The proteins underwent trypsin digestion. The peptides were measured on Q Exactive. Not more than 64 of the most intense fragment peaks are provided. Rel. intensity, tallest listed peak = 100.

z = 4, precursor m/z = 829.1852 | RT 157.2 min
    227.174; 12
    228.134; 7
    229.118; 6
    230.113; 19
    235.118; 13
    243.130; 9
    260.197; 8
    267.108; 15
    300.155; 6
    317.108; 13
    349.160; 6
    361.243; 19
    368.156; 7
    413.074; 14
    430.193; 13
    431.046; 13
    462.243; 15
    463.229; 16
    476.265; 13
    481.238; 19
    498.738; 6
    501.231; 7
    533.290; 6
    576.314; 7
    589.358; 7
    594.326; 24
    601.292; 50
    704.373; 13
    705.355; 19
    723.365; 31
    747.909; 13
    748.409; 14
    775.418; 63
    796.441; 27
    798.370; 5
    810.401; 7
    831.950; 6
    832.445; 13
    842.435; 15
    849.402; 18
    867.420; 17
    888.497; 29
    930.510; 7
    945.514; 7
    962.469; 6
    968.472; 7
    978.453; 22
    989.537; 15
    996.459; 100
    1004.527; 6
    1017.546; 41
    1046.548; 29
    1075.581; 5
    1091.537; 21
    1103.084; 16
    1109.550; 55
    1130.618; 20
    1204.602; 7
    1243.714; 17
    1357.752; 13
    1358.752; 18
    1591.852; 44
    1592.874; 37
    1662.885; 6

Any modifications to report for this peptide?
No modifications to list.

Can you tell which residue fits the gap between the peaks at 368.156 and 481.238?
The step is 113.082; leucine or isoleucine (L/I) has residue mass 113.084 and matches it.

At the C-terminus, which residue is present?
K, lysine.

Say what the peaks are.
260.20 (y(2) +LK); 361.24 (y(3) +T); 476.27 (y(4) +D); 589.36 (y(5) +L); 775.42 (y(7) +GE); 888.50 (y(8) +I); 1017.55 (y(9) +E); 1130.62 (y(10) +I); 1243.71 (y(11) +L); 1357.75 (y(12) +N); 747.91 (y(13)++ +H); 1591.85 (y(14) +P); 796.44 (y(14)++); 1662.89 (y(15) +A); 831.95 (y(15)++); 945.51 (y(17)++ +NI); 1046.55 (y(19)++ +DS); 1103.08 (y(20)++ +I); 267.11 (b(2) +EH); 368.16 (b(3) +T); 481.24 (b(4) +L); 594.33 (b(5) +L); 723.37 (b(6) +E); 810.40 (b(7) +S); 867.42 (b(8) +G); 996.46 (b(9) +E); 498.74 (b(9)++); 1109.55 (b(10) +L); 463.23 (b(4)-H2O); 576.31 (b(5)-H2O); 705.36 (b(6)-H2O); 849.40 (b(8)-H2O); 978.45 (b(9)-H2O); 1091.54 (b(10)-H2O); 1204.60 (b(11)-H2O); 968.47 (a(9)); 227.17 (internal LL); 228.13 (internal NI); 229.12 (internal ID); 235.12 (internal PH); 300.16 (internal GEL); 317.11 (internal DSN); 349.16 (internal PHN); 430.19 (internal IDSN); 462.24 (internal PHNL); 704.37 (internal PHNLIE); 748.41 (y(13)++ 13C); 1358.75 (y(12) 13C)

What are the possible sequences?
{"EHTLLESGELIDSNIAPHNLIEIGELDTLK": "secure, 99%"}

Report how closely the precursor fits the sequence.
Calc. m/z 829.1845, error +0.8 ppm.

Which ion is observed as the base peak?
m/z 996.459, ion b(9), the first 9 residues (EHTLLESGE), charge 1+.

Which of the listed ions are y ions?
y2, y3, y4, y5, y7, y8, y9, y10, y11, y12, y13, y14, y15, y17, y19 and y20.